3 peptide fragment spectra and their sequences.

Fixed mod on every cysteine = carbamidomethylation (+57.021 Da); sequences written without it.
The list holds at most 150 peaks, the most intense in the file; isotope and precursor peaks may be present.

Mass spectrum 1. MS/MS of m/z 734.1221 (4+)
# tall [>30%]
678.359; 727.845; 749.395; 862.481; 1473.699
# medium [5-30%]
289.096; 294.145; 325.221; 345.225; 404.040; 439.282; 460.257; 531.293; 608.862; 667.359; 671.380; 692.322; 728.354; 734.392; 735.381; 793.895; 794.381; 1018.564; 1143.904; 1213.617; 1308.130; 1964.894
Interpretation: APALM(+15.99)AGHSLGEYSALVCAGVIAFADAVR
P(correct): 0.90
Formula: C129H205N35O39S2 | Calculated monoisotopic mass: 2932.4575 Da | Precursor mass error: +0.6 ppm | Bonds covered: 7 of 28 | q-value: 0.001 | Protein match: Malonyl CoA-acyl carrier protein transacylase (fabD, A0A7H8UHZ7)
Peak annotations: {"749.395": "y7", "678.359": "y6", "862.481": "y8", "727.845": "b15-18(2+)", "1018.564": "y10", "692.322": "b14-18(2+)", "460.257": "y4", "345.225": "y3", "289.096": "int. CAG", "531.293": "y5"}

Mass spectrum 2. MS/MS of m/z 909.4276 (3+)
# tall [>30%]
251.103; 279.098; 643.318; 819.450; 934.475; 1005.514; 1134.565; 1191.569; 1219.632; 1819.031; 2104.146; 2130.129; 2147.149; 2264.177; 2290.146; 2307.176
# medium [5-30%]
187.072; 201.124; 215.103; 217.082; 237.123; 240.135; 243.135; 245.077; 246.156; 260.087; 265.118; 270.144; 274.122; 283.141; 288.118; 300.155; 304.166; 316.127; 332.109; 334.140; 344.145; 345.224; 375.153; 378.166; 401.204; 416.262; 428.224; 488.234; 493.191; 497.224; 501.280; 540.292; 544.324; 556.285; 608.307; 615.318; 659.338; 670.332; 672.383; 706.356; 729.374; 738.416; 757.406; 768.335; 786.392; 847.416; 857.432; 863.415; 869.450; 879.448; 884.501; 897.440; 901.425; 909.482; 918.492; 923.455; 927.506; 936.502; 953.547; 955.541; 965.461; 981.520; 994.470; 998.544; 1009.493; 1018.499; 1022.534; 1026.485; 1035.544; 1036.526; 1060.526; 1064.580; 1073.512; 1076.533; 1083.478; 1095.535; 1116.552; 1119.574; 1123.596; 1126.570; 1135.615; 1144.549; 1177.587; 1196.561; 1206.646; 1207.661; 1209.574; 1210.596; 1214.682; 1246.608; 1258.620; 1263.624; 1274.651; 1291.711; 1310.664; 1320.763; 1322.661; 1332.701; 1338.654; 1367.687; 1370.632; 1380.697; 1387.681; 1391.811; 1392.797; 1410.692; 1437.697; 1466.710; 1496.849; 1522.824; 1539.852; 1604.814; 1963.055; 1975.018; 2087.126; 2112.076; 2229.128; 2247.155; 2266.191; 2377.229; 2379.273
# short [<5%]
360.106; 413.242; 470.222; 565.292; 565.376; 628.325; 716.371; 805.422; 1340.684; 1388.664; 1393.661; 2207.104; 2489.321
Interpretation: YTSYPTALEFSGAFGEADFQQAVAR
P(correct): 0.99
Formula: C124H176N30O40 | Calculated monoisotopic mass: 2725.2660 Da | Precursor mass error: -1.8 ppm | Bonds covered: 15 of 24 | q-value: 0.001 | Protein match: Coproporphyrinogen-III oxidase (hemN, A0A7H8UB94)
Peak annotations: {"1191.569": "y11", "1005.514": "y9", "934.475": "y8", "819.450": "y7", "1134.565": "y10", "1338.654": "y12", "672.383": "y6", "246.156": "y2", "334.140": "b3-18", "544.324": "y5", "416.262": "y4", "1026.485": "b9", "1466.710": "y14", "345.224": "y3", "265.118": "b2", "897.440": "b8", "1116.552": "y10-18", "270.144": "int. PTA", "1370.632": "b13-18", "659.338": "int. PTALEF", "237.123": "a2", "1388.664": "b13"}

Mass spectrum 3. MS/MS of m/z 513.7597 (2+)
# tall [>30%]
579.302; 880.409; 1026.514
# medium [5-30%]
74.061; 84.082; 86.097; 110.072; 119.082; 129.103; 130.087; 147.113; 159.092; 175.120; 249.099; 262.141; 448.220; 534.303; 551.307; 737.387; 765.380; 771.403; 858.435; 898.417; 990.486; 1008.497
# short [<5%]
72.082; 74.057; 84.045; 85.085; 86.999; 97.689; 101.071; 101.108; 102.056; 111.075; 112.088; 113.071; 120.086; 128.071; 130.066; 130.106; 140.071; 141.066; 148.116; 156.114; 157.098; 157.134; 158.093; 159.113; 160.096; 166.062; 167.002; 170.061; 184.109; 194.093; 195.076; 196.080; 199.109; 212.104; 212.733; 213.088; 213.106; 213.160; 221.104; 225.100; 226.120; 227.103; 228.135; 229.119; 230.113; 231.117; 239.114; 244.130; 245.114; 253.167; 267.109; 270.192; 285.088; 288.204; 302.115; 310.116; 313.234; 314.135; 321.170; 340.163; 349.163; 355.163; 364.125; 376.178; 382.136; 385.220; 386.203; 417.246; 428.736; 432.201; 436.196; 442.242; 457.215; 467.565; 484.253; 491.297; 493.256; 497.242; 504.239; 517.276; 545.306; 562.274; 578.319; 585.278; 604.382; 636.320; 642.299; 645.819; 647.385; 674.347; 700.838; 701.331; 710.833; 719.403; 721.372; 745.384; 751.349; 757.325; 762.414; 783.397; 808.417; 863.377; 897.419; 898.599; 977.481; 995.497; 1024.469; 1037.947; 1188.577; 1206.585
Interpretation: LRDGHWDK
P(correct): 0.99
Formula: C45H67N15O13 | Calculated monoisotopic mass: 1025.5043 Da | Precursor mass error: +0.6 ppm | Bonds covered: 7 of 7 | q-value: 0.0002
Peak annotations: {"1026.514": "prec", "880.409": "b7", "579.302": "b5", "159.092": "imm(W)", "737.387": "a6", "262.141": "y2", "765.380": "b6", "129.103": "y1-18", "147.113": "y1", "551.307": "a5", "110.072": "imm(H)", "84.082": "imm(K-17)", "130.087": "y1-17", "448.220": "y3", "86.097": "imm(L/I)", "253.167": "b2-17", "385.220": "b3", "244.130": "y2-18", "270.192": "b2", "642.299": "y5", "442.242": "b4", "757.325": "y6", "245.114": "y2-17", "160.096": "imm(W) isotope", "302.115": "int. WD", "562.274": "b5-17", "101.108": "imm(K)", "112.088": "imm(R-17)", "863.377": "b7-17", "310.116": "int. DGH", "457.215": "y7(2+)", "130.106": "y1-18 isotope", "148.116": "y1 isotope", "85.085": "imm(K-17) isotope", "585.278": "y4", "111.075": "imm(H) isotope"}

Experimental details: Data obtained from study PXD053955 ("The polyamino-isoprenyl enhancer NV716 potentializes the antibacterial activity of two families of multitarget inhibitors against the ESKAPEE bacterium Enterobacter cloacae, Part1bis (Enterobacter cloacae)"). organism=Enterobacter cloacae. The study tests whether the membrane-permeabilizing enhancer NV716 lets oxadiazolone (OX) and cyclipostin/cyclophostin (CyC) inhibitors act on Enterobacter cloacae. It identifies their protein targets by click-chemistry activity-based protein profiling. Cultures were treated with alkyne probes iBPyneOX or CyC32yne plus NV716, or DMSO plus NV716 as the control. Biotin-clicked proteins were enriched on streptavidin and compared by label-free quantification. The digest was prepared with trypsin. The instrument used was Q Exactive Plus. The peak lists were processed by MaxQuant, which moves fragments of known charge to their 1+ m/z.